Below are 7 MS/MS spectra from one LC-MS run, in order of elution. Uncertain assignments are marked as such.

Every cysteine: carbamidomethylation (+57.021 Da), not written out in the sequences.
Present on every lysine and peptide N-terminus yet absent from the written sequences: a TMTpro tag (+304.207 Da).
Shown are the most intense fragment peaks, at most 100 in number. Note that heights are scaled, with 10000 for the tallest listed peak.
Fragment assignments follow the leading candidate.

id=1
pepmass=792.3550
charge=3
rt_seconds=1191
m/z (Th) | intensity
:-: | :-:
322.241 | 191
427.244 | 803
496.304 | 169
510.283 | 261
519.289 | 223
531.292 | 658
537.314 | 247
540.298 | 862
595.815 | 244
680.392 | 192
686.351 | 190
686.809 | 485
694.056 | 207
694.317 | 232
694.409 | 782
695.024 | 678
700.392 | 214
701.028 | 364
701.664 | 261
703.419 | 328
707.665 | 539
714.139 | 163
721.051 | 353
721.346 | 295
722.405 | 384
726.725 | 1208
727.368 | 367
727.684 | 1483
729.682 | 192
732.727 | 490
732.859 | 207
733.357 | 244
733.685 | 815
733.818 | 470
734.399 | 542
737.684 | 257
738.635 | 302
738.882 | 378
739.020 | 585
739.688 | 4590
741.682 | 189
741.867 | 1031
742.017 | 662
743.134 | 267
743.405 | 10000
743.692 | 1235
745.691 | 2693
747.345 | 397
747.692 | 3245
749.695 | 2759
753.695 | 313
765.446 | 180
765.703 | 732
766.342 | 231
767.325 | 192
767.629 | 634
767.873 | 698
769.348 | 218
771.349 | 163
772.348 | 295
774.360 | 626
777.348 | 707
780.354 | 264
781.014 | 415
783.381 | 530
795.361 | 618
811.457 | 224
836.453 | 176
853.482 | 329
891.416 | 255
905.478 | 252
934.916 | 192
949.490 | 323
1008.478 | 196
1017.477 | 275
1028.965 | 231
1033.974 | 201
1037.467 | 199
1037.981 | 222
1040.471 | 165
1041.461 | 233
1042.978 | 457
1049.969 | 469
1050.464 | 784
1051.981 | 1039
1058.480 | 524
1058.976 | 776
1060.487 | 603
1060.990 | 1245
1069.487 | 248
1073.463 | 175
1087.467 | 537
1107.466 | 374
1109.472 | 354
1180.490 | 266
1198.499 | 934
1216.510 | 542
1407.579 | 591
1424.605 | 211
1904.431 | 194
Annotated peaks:
694.317 y8
795.361 y9 +T
1087.467 y11 +YE
1216.510 y12 +E
686.809 y13++ +R
836.453 b6
777.348 y9-H2O
1198.499 y12-H2O
905.478 b7-H3PO4
531.292 b8-H3PO4++
595.815 b9-H3PO4++
741.867 b11-H3PO4++
1008.478 b18-H3PO4++
1051.981 b19-H3PO4++
Top hit: SSSRGGS(ph)REYETGGGSSSSR (0.80)

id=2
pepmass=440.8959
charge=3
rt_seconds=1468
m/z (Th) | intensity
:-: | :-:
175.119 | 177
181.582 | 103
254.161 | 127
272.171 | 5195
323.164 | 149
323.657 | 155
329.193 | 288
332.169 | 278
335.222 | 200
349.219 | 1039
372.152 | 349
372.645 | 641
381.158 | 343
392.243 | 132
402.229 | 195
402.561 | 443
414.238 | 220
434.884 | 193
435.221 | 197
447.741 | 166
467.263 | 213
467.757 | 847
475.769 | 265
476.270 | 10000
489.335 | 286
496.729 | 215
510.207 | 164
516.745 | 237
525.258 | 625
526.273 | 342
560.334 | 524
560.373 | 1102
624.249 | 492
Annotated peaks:
175.119 y1 +R
272.171 y2 +P
510.207 y4 +GT(ph)
624.249 y5 +N
381.158 y6++ +H
489.335 b2 +AL
560.373 b3 +A
349.219 b4++ +H
525.258 b7++ +NGT(ph)
254.161 y2-H2O
526.273 y5-H3PO4
332.169 y6-H3PO4++
372.152 y6-H2O++
372.645 y6-NH3++
476.270 b7-H3PO4++
516.745 b7-NH3++
435.221 parent-NH3+++
Top hit: ALAHNGT(ph)PR (0.99)
Theoretical neutral mass: 1319.6672 Da

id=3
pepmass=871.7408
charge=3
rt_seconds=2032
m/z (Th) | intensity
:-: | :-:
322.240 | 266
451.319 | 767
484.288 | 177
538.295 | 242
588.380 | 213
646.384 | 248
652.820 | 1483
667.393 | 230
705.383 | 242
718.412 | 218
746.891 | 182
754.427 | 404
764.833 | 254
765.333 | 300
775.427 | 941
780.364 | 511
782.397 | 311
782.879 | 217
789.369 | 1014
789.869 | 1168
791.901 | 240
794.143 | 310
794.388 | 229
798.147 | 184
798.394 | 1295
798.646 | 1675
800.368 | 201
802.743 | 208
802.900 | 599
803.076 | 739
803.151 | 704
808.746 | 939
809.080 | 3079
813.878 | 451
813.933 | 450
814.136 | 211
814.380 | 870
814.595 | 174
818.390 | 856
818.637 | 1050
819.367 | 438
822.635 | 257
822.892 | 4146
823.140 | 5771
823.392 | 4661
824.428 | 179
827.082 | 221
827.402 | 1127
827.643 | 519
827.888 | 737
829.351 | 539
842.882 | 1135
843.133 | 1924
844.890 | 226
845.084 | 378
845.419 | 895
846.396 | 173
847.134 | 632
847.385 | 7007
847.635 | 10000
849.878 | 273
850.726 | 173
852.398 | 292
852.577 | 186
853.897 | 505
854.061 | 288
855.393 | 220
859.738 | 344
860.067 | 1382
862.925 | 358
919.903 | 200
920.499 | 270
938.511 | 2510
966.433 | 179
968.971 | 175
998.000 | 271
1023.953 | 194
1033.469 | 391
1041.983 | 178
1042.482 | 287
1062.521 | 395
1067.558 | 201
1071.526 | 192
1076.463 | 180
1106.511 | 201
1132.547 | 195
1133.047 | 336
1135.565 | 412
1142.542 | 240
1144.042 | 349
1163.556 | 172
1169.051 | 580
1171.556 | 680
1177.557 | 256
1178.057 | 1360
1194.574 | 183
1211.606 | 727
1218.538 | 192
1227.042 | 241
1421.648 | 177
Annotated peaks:
451.319 y1 +K
667.393 y3 +SE
754.427 y4 +S
938.511 y6 +PS
1067.558 y7 +E
1211.606 y9 +GS
919.903 y14++
646.384 b5
775.427 b6 +E
538.295 b9++ +SGR
824.428 y5-NH3
920.499 y6-H2O
1194.574 y9-NH3
827.402 y13-H3PO4++
1041.983 y18-H3PO4++
652.820 b11-H3PO4++
764.833 b13-H2O++
789.369 b14-H3PO4++
829.351 b14-H2O++
765.333 b13-H2O++ isotope
789.869 b14-H3PO4++ isotope
1042.482 y18-H3PO4++ isotope
Top hit: GAGGVESGRCS(ph)GSEPSSSEK (0.85); or GAGGVES(ph)GRCSGSEPSSSEK (0.05)
Theoretical neutral mass: 2612.2035 Da

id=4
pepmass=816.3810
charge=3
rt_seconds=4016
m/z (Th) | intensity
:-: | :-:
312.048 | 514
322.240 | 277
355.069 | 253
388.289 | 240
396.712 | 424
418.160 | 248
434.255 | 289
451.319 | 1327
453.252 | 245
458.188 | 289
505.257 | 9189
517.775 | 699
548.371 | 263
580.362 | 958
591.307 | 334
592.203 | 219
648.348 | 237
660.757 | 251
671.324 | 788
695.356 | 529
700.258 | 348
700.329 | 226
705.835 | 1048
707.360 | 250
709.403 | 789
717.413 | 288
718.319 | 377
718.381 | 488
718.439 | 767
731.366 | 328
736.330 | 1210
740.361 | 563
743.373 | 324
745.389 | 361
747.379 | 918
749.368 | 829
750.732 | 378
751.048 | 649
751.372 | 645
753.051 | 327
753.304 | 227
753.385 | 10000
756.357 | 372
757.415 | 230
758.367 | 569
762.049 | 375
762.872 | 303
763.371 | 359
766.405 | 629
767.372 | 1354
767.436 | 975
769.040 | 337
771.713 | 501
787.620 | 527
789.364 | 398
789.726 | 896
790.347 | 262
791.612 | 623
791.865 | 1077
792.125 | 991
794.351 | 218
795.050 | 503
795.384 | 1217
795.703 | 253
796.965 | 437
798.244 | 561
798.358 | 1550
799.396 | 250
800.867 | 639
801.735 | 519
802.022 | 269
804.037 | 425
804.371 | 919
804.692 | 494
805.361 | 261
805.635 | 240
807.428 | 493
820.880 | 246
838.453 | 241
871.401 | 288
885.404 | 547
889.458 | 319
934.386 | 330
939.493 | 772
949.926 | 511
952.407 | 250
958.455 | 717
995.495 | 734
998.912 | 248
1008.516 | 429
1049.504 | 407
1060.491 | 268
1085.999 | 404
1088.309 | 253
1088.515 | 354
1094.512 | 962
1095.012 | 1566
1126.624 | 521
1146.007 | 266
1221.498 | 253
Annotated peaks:
451.319 y1 +K
580.362 y2 +E
709.403 y3 +E
838.453 y4 +E
939.493 y5 +T
434.255 b1 +E
396.712 b4++ +SRD
453.252 b5++ +L
517.775 b6++ +E
591.307 b7++ +F
671.324 b8++ +C
934.386 b12++
998.912 b13++ +E
1008.516 y6-H3PO4
958.455 y13-H3PO4++
705.835 b9-H3PO4++
756.357 b10-H3PO4++
820.880 b11-H3PO4++
885.404 b12-H3PO4++
949.926 b13-H3PO4++
Top hit: ESRDLEFCS(ph)TEEEK (0.98)
Theoretical neutral mass: 2446.1220 Da

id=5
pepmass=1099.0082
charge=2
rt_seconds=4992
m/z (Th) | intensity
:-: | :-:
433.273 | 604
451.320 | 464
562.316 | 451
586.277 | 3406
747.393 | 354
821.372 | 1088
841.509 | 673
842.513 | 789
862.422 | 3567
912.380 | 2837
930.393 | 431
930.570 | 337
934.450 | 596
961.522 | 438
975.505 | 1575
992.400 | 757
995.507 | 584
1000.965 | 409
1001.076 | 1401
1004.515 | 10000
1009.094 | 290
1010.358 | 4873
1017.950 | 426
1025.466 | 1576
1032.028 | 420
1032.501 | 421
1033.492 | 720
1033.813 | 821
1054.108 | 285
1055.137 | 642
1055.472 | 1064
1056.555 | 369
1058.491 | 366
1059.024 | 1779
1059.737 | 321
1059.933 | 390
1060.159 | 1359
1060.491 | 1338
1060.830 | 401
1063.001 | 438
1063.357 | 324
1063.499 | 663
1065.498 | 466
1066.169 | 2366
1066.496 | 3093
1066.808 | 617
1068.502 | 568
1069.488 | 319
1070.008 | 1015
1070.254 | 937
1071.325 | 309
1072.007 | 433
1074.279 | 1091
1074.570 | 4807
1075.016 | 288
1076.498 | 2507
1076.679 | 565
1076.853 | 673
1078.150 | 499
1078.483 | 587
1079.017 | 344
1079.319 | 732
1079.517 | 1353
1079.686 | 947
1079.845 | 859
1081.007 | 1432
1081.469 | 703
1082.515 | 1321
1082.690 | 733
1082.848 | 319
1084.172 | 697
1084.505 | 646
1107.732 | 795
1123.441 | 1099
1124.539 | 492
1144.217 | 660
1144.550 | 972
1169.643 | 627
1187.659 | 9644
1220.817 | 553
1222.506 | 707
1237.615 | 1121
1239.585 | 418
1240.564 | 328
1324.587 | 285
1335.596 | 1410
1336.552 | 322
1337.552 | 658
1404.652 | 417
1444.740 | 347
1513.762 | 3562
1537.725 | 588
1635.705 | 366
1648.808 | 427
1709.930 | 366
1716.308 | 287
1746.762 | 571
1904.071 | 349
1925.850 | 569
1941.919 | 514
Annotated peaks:
586.277 y5
1010.358 y8 +PCS(ph)
1123.441 y9 +L
1222.506 y10 +V
1335.596 y11 +I
1635.705 y14 +GQD
433.273 b1 +Q
562.316 b2 +E
747.393 b4 +GQ
862.422 b5 +D
975.505 b6 +I
1074.570 b7 +V
1187.659 b8 +L
1444.740 b10 +PC
1925.850 b14
912.380 y8-H3PO4
1025.466 y9-H3PO4
1124.539 y10-H3PO4
1237.615 y11-H3PO4
1537.725 y14-H3PO4
1056.555 b7-H2O
1169.643 b8-H2O
1513.762 b11-H3PO4
Top hit: QEGQDIVLPCS(ph)PGCPR (0.99)
Theoretical neutral mass: 2196.0029 Da

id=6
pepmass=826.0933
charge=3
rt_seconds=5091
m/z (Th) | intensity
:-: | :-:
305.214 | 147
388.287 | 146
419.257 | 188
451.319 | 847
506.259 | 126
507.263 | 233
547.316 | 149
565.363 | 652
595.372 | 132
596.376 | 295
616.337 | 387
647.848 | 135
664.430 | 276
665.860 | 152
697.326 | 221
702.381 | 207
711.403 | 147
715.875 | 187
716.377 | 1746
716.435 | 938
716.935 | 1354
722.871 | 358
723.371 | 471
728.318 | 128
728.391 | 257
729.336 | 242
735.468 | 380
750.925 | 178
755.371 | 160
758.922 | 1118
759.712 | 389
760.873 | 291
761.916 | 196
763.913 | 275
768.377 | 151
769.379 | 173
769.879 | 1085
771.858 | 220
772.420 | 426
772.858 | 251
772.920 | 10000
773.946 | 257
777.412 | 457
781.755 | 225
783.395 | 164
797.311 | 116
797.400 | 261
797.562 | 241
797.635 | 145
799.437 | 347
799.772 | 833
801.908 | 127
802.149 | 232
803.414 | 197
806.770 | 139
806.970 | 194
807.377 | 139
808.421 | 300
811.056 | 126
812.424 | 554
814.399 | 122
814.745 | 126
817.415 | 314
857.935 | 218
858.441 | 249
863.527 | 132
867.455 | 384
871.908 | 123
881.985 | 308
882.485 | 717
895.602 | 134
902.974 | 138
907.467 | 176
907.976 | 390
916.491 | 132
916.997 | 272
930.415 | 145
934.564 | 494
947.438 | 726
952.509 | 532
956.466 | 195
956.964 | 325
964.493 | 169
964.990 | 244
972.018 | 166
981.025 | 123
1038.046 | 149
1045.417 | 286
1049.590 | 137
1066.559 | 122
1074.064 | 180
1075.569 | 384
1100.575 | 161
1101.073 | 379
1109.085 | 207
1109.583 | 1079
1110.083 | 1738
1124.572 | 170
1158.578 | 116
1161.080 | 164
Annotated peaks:
451.319 y1 +K
565.363 y2 +N
664.430 y3 +V
735.468 y4 +A
863.527 y5 +Q
934.564 y6 +A
1049.590 y7 +D
716.435 y10++ +ILR
773.946 y11++ +D
881.985 y13++ +SE
419.257 b1 +N
547.316 b2 +Q
1045.417 b6
771.858 b10++
807.377 b11++ +A
956.466 b14++ +QAV
916.491 y14-H3PO4++
956.964 y14-NH3++
616.337 b3-H3PO4
947.438 b6-H3PO4
722.871 b10-H3PO4++
857.935 b13-H3PO4++
907.467 b14-H3PO4++
964.493 b15-H3PO4++
305.214 whole tag
716.935 y10++ isotope
723.371 b10-H3PO4++ isotope
858.441 b13-H3PO4++ isotope
916.997 y14-H3PO4++ isotope
964.990 b15-H3PO4++ isotope
Top hit: NQS(ph)SEDILRDAQAVNK (0.90); or NQSS(ph)EDILRDAQAVNK (0.10)
Theoretical neutral mass: 2475.2616 Da

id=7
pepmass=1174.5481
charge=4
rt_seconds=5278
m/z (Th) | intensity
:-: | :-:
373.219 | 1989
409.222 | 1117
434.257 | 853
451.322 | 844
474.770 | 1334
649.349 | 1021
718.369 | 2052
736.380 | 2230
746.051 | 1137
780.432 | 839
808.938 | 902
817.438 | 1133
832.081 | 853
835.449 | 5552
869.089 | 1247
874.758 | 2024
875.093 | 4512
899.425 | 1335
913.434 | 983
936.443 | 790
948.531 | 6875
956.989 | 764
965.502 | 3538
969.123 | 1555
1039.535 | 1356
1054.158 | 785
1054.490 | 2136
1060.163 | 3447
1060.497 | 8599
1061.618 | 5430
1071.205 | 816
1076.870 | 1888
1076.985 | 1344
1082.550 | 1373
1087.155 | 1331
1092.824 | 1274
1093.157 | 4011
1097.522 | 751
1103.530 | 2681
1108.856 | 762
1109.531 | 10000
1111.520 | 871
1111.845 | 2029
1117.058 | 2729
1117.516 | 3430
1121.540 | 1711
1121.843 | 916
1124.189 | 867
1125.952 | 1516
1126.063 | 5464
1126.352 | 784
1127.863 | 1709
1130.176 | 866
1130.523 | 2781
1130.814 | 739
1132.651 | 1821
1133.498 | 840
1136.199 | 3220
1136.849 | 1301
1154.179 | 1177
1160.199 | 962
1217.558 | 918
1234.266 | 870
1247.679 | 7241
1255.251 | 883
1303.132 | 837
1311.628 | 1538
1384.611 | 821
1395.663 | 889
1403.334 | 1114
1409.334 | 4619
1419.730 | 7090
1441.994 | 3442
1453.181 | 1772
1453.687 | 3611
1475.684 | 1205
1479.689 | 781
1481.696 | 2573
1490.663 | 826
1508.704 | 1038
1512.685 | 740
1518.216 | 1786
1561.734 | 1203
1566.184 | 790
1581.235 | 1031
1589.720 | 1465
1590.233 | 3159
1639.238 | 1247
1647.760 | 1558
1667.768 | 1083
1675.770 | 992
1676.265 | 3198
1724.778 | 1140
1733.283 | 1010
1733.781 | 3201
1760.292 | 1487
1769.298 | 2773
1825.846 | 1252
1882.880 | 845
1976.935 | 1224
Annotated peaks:
373.219 y3 +TPR
899.425 y9
808.938 y12++ +ERK
965.502 y15++ +PSE
1082.550 y17++ +SF
1311.628 y21++
874.758 y21+++
1092.824 y27+++
434.257 b1 +E
649.349 b3 +SQ
736.380 b4 +S
835.449 b5 +V
948.531 b6 +L
1061.618 b7 +I
1132.651 b8 +A
1247.679 b9 +D
1419.730 b11 +GD
956.989 y15-NH3++
1303.132 y21-NH3++
1453.181 y24-H3PO4++
1733.283 y30-H3PO4++
718.369 b4-H2O
817.438 b5-H2O
875.093 y21+++ isotope
1093.157 y27+++ isotope
1453.687 y24-H3PO4++ isotope
1733.781 y30-H3PO4++ isotope
Top hit: ESQSVLIADGDGSEVS(ph)DEEEASFPSEERKPGAGEDTPR (0.50); or ESQSVLIADGDGS(ph)EVSDEEEASFPSEERKPGAGEDTPR (0.40)

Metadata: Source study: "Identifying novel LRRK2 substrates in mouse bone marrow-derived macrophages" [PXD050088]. The sample originates from Mus musculus. Cells lysed in urea buffer, reduced, alkylated, digested with LysC and trypsin, TMTpro 16-plex labelled and pooled. Phosphopeptides enriched by sequential metal oxide affinity chromatography (SMOAC), basic reversed-phase fractionated, analysed on an Orbitrap Eclipse with HCD MS2 or SPS MS3. The sample: material: bone marrow-derived macrophages. Proteolysis was carried out with trypsin. Which instrument and fragmentation? Orbitrap Eclipse and CID.